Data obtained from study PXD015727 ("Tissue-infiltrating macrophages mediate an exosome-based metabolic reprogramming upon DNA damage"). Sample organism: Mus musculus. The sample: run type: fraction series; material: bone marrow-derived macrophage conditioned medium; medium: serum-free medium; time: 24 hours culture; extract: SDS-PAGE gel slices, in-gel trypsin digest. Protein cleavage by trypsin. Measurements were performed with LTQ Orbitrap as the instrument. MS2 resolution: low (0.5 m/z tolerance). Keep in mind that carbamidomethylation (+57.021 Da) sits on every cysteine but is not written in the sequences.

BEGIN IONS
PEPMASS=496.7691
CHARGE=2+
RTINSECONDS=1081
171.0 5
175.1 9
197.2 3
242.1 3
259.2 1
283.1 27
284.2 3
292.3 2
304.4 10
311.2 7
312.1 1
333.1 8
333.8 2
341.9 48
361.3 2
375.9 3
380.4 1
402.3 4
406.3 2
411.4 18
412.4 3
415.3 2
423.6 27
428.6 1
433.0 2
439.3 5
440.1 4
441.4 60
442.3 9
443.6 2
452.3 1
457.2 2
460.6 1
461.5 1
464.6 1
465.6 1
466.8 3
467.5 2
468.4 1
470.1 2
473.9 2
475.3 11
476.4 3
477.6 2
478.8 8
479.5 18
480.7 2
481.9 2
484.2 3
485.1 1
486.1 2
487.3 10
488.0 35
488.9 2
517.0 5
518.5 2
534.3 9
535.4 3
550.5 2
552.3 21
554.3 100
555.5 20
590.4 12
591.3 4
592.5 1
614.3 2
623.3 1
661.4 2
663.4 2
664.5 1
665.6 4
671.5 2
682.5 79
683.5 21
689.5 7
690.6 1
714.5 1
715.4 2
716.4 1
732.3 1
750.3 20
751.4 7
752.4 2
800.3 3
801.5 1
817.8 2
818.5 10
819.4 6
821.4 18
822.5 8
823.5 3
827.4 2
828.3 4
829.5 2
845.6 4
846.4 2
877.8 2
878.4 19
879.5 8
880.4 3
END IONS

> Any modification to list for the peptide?
The answer is no.

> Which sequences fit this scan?
- FYKLHER | 99%

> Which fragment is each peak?
175.1 → y1
304.4 → y2
441.4 → y3
554.3 → y4
682.5 → y5
341.9 → y5^2+
845.6 → y6
423.6 → y6^2+
311.2 → b2
439.3 → b3
552.3 → b4
689.5 → b5
818.5 → b6
534.3 → b4-H2O
283.1 → a2
411.4 → a3
661.4 → a5
488.0 → p-H2O^2+
442.3 → y3 isotope
555.5 → y4 isotope
683.5 → y5 isotope
690.6 → b5 isotope
819.4 → b6 isotope
846.4 → y6 isotope

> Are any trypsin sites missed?
missed=1; after K3.

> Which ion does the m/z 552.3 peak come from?
m/z 552.3 represents b4, namely the first 4 residues (FYKL), charge 1+.

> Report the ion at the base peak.
m/z 554.3 represents y4, namely the last 4 residues (LHER), charge 1+.